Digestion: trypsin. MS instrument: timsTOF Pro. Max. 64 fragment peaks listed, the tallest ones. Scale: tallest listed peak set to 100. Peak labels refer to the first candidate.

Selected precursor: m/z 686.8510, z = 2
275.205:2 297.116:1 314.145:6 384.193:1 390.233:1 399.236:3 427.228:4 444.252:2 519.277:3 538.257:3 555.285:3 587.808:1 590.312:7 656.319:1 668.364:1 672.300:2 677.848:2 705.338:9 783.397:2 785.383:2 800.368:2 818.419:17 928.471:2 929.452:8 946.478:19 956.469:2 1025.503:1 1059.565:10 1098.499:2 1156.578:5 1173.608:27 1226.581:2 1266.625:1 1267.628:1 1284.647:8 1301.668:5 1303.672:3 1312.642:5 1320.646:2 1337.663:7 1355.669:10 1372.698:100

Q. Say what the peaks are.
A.
275.205 y2+
390.233 y3+
519.277 y4+
590.312 y5+
705.338 y6+
818.419 y7+
946.478 y8+
1059.565 y9+
1173.608 y10+
1301.668 y11+
314.145 b3+
427.228 b4+
555.285 b5+
668.364 b6+
783.397 b7+
1098.499 b10+
1226.581 b11+
928.471 y8-H2O+
929.452 y8-NH3+
1156.578 y10-NH3+
1284.647 y11-NH3+
297.116 b3-NH3+
538.257 b5-NH3+
399.236 a4+
677.848 parent-H2O++
1372.698 parent+

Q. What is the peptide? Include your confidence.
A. AQNLQLDAEDKK, 0.99

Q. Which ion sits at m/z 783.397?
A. Identity of m/z 783.397: b7+ - the first 7 residues (AQNLQLD), charge 1+.

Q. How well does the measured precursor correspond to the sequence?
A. The calculated m/z is 686.8570, so the error is -8.7 ppm.

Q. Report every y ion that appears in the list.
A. y2, y3, y4, y5, y6, y7, y8, y9, y10 and y11.

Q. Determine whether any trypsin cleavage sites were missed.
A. 1; cleavage was missed after K11.